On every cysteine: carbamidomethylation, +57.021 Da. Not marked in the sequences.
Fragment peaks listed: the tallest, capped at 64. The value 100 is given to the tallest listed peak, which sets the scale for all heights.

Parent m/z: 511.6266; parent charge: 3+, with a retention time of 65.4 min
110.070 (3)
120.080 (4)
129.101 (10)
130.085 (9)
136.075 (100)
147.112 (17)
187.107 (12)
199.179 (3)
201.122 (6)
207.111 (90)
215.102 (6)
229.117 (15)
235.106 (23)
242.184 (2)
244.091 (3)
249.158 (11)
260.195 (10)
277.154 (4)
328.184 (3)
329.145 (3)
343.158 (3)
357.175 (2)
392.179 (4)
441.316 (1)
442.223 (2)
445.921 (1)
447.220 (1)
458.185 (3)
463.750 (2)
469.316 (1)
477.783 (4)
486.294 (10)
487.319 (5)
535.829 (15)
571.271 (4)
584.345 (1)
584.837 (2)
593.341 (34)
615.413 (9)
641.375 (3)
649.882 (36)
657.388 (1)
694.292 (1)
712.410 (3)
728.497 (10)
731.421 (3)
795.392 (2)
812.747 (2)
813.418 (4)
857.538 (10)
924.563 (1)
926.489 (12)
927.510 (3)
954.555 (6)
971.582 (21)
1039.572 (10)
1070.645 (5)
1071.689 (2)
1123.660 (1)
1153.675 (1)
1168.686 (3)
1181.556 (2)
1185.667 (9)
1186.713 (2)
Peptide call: AYLDVNELKNILK
Confidence: 0.99
Mods: none
Elemental formula: C70H117N17O21
Theoretical neutral mass: 1531.8610 Da
Explained intensity: 87%
Source protein: Pappalysin-1 (PAPPA, Q13219)
Position in protein: 494-506
Precursor neutral mass: 1531.858 Da
Order not shown by the fragments: N10-I11
Fragment matches:
  147.112 y1+
  260.195 y2+
  487.319 y4+
  615.413 y5+
  728.497 y6+
  857.538 y7+
  971.582 y8+
  486.294 y8++
  1070.645 y9+
  535.829 y9++
  1185.667 y10+
  593.341 y10++
  649.882 y11++
  731.421 y12++
  235.106 b2+
  129.101 y1-H2O+
  130.085 y1-NH3+
  242.184 y2-H2O+
  954.555 y8-NH3+
  477.783 y8-NH3++
  641.375 y11-NH3++
  207.111 a2+
  187.107 internal DV-CO
  201.122 internal LD-CO
  215.102 internal DV
  229.117 internal LD
  244.091 internal NE
  249.158 internal YL-CO
  277.154 internal YL
  328.184 internal LDV
  329.145 internal DVN
  343.158 internal VNE
  357.175 internal NEL
  392.179 internal YLD
  442.223 internal LDVN
  458.185 internal DVNE
  136.075 imm. Y

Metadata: The analysed material came from Homo sapiens. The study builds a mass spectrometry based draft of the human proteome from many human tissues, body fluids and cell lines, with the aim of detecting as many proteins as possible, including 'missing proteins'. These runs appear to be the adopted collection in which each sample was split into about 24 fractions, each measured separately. Protein digestion was performed with trypsin. Method used for fragmentation: HCD.